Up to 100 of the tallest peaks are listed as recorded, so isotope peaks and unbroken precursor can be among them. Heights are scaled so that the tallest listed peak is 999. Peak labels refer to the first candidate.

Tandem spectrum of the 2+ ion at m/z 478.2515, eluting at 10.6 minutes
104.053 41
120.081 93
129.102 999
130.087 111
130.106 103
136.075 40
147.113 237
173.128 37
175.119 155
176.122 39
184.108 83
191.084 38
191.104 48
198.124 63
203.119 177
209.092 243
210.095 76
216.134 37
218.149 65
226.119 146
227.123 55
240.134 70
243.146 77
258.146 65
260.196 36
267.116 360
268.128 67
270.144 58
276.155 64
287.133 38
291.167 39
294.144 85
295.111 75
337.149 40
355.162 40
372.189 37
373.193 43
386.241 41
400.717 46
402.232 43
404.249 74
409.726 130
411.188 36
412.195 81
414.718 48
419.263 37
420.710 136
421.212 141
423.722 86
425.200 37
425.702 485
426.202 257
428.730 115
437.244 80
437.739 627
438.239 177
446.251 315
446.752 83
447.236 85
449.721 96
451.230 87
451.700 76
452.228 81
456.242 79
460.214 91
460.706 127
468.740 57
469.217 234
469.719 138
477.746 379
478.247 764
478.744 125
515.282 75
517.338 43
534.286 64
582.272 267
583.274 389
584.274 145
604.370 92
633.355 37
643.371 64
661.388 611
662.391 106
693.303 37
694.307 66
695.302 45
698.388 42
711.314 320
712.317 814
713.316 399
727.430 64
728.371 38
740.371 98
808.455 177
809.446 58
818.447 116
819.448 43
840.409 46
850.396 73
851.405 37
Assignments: imm. M = 104.053 | imm. F = 120.081 | y1-H2O = 129.102 | y1-NH3 = 130.087 | y1-H2O M+1 = 130.106 | y1 = 147.113 | y2-H2O = 258.146 | a2 = 267.116 | y2 = 276.155 | b2 = 295.111 | y3-H2O = 386.241 | y3 = 404.249 | prec-CH4SO++ = 446.251 | prec-CH4SO++ M+1 = 446.752 | prec++ = 478.247 | prec++ M+1 = 478.744 | y4 = 517.338 | y5 = 604.370 | y6-H2O = 643.371 | y6 = 661.388 | y6 M+1 = 662.391 | y7 = 808.455
Top candidate: M(ox)FGSLKEK - almost certain
Mods: oxidation on M1
Chemical formula: C42H70N10O13S
Calculated monoisotopic mass: 954.4845 Da
Precursor mass error: +4.2 ppm
Cleavages seen: 7 of 7
Protein match: Signal recognition particle receptor FtsY (ftsY, Q6LZE6)
Stretches of unproven order: none
Another precursor seems to contribute: NKEMFER (2+, m/z 477.23): y1 = 175.119 | b2 = 243.146 | b3 = 372.189 | y3 = 451.230 | y4 = 582.272 | y5 = 711.314

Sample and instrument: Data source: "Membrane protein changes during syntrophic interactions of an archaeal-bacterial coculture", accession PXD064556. Organisms in this study: Nitratidesulfovibrio vulgaris str. Hildenborough and Methanococcus maripaludis S2. The sample: treatment: monoculture; material: whole cells; medium: CCMA medium, anaerobic, 37 °C; time: stationary phase. Peptides were generated by digestion with trypsin. Recorded with HCD fragmentation (instrument: Orbitrap Exploris 480).